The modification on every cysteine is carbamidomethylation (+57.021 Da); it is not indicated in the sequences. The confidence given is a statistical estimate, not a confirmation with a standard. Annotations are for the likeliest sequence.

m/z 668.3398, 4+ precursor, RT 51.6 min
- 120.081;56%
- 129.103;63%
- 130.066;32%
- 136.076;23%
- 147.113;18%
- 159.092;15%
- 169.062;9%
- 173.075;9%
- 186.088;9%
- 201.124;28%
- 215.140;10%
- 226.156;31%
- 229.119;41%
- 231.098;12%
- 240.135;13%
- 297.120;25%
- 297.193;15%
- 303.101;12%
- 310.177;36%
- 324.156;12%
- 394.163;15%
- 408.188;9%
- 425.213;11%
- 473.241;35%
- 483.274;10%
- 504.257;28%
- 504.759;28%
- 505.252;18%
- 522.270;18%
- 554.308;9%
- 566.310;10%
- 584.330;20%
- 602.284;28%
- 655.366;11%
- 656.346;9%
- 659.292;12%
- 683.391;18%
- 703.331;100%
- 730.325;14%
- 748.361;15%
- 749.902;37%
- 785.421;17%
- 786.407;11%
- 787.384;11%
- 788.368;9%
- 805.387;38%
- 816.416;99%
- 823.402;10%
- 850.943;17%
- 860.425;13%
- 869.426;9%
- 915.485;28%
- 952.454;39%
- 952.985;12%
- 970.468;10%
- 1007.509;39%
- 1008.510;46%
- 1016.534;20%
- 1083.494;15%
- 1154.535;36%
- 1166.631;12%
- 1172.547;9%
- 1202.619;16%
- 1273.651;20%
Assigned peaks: {"y1 +K": 147.113, "y2 +Y": 310.177, "y3 +Y": 473.241, "y4 +E": 602.284, "y5 +T": 703.331, "y6 +L": 816.416, "y7 +V": 915.485, "y8 +T": 1016.534, "y9 +W": 1202.619, "y10 +A": 1273.651, "y12++ +PK": 749.902, "y13++ +A": 785.421, "y14++ +M": 850.943, "y16++ +GF": 952.985, "b8": 823.402, "b9 +F": 970.468, "b11 +MA": 1172.547, "y1-H2O": 129.103, "y17-H2O++": 1008.510, "b2-H2O": 169.062, "b3-H2O": 297.120, "b4-H2O": 425.213, "b5-H2O": 522.270, "b7-H2O": 748.361, "b8-H2O": 805.387, "b9-H2O": 952.454, "b10-H2O": 1083.494, "b11-H2O": 1154.535, "b16-H2O++": 869.426, "internal GQ": 186.088, "internal TV": 201.124, "internal LT": 215.140, "internal KP": 226.156, "internal TE": 231.098, "internal APK": 297.193, "internal PPE": 324.156, "internal TEY": 394.163, "internal PKAW": 483.274, "internal PPEGFM": 659.292, "internal PKAWTV": 683.391, "imm. F": 120.081, "imm. Y": 136.076, "imm. W": 159.092}
Top hit: EGQKPPEGFMAPKAWTVLTEYYK, firm, 99%
Chemical formula: C125H184N28O35S
Bonds covered: 15 of 22
Taxon: Homo sapiens

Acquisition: Sample organism: Homo sapiens. The protease here was trypsin. Fragmentation mode: HCD.